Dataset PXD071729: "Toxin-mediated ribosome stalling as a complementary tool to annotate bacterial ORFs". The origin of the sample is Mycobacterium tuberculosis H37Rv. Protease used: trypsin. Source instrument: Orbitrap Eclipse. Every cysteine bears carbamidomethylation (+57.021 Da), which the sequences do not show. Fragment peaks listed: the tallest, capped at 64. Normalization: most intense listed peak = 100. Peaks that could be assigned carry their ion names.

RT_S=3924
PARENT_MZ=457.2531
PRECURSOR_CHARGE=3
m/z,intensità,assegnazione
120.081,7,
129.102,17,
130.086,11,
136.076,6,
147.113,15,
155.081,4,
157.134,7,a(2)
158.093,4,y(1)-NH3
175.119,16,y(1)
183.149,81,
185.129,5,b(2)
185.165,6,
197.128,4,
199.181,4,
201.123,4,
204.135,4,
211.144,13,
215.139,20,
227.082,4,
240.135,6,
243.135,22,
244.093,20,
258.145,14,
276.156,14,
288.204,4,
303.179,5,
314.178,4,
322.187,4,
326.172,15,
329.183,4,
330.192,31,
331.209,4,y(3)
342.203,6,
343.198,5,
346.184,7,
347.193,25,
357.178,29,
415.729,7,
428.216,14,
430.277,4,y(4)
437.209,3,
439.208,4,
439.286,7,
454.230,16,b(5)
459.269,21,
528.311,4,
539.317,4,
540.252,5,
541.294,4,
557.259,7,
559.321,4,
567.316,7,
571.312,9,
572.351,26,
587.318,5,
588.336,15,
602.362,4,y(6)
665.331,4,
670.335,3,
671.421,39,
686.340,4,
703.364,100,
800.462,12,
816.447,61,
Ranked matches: {"ALPDGVSQATVGVR": "90%"}
Elemental formula: C58H100N18O20 | Calculated mass: 1368.7361 Da | Error: +1.0 ppm | Bond coverage: 6 of 13 | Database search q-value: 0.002 | From protein: O-succinylhomoserine sulfhydrylase (metZ, P9WGB5) | Protein positions: 12-25 | Protein's organism: Mycobacterium tuberculosis | Neutral mass: 1368.737 Da | Stretches of unproven order: A1-L2, P3-G5, V6-Q8, A9-T10, G12-V13